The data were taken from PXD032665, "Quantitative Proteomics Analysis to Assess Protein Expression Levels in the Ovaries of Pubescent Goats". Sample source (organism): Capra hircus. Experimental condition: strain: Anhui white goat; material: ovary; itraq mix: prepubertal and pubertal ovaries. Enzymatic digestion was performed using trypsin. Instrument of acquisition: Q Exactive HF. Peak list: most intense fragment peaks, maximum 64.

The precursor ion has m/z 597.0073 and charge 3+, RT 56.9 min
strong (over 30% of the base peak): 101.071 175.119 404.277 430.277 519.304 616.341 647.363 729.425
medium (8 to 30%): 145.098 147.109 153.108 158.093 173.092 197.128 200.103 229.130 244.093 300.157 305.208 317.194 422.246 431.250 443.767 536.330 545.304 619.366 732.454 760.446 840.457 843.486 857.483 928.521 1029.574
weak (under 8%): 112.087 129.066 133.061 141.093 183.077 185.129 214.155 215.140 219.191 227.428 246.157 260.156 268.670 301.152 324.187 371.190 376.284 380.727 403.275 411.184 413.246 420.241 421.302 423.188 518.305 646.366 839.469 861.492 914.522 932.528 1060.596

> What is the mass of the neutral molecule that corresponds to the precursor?
1788.000 Da, the result of (m/z minus 1.00728) times 3.

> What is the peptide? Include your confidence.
{"(itraq8)-VDQLTAQLADLAAR": "very strong, 99%"}

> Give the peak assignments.
101.071 → imm. Q
112.087 → imm. R-17
145.098 → int. TA-28
158.093 → y1-17
173.092 → int. TA
175.119 → y1
185.129 → int. LA
197.128 → int. LT-18
200.103 → int. AQ
215.140 → int. LT
229.130 → y2-17
244.093 → int. DQ
246.157 → y2
300.157 → y6-17(2+)
301.152 → int. TAQ
317.194 → y3
371.190 → int. ADLA
376.284 → a1
404.277 → b1
413.246 → y4-17
420.241 → y8-18(2+)
430.277 → y4
519.304 → b2
545.304 → y5
616.341 → y6
619.366 → a3
647.363 → b3
729.425 → y7
732.454 → a4
760.446 → b4
839.469 → y8-18
840.457 → y8-17
843.486 → b5-18
857.483 → y8
861.492 → b5
914.522 → b6-18
928.521 → y9
932.528 → b6
1029.574 → y10
1060.596 → b7